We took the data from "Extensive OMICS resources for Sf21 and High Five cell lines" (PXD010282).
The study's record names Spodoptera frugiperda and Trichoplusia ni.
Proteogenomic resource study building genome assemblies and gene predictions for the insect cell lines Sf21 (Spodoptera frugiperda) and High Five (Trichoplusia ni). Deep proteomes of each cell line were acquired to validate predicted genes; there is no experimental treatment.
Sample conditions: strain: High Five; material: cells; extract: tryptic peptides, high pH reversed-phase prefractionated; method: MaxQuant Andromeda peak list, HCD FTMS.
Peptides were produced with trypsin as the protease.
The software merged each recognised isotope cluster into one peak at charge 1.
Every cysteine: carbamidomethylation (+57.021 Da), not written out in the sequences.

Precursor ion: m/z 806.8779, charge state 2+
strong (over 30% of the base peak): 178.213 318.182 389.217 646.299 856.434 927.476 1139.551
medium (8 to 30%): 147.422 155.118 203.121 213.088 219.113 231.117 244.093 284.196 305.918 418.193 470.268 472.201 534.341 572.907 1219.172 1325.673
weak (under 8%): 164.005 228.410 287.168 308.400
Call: VMENPDAPIPENMR
Confidence: probable
Other candidates: none in contention
Mods: none
Error: +1.7 ppm
Bonds covered: 5 of 13
Organism: Trichoplusia ni
Residues the ladder does not order: V1-M2, E3-N4, P5-D6, P8-I9, P10-R14
What each peak is: y7 (856.43), y10 (1139.55), y8 (927.48), y5 (646.30), a2 (203.12), internal-PD (213.09), internal-EN (244.09), b2 (231.12)